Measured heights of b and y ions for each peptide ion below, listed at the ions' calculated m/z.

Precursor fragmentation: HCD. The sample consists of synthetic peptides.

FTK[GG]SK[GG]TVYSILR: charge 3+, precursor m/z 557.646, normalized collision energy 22
175.119 3 y(1)
249.123 14 b(2)
288.203 4 y(2)
326.195 6 y(5) 2+
401.287 6 y(3)
410.719 14 b(5) 2+
426.253 3 y(7) 2+
461.243 14 b(6) 2+
488.319 33 y(4)
491.261 8 b(3)
510.777 47 b(7) 2+
547.322 3 y(8) 2+
590.838 7 y(9) 2+
592.309 12 b(8) 2+
635.825 5 b(9) 2+
651.382 100 y(5)
711.907 32 y(10) 2+
750.451 22 y(6)
762.431 13 y(11) 2+
820.431 7 b(5)
851.499 21 y(7)
921.479 3 b(6)
1020.547 3 b(7)

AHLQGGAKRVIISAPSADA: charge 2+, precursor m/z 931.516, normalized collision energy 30
209.103 58 b(2)
322.187 38 b(3)
450.246 12 b(4)
460.204 100 y(5)
531.241 15 y(6)
566.341 8 b(11) 2+
618.273 8 y(7)
622.883 8 b(12) 2+
666.399 8 b(13) 2+
701.917 27 b(14) 2+
750.444 8 b(15) 2+
793.960 12 b(16) 2+
827.468 27 y(17) 2+
829.478 15 b(17) 2+
886.992 62 b(18) 2+
895.997 12 y(18) 2+
919.522 8 b(9)
1131.675 12 b(11)
1244.759 23 b(12)
1331.791 8 b(13)
1402.828 42 b(14)
1412.786 12 y(15)
1540.844 19 y(16)
1653.928 8 y(17)

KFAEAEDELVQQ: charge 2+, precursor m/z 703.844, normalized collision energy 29
147.076 100 y(1)
275.135 61 y(2)
276.171 3 b(2)
347.208 5 b(3)
374.203 8 y(3)
460.703 7 b(8) 2+
476.250 6 b(4)
487.287 1 y(4)
517.245 8 b(9) 2+
547.287 7 b(5)
566.780 3 b(10) 2+
676.330 11 b(6)
791.357 12 b(7)
920.400 48 b(8)
1033.484 91 b(9)
1132.552 86 b(10)
1260.611 22 b(11)

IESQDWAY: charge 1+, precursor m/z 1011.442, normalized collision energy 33
182.081 4 y(1)
243.134 100 b(2)
253.118 11 y(2)
330.166 26 b(3)
439.198 7 y(3)
458.225 9 b(4)
573.251 52 b(5)
759.331 13 b(6)
830.368 22 b(7)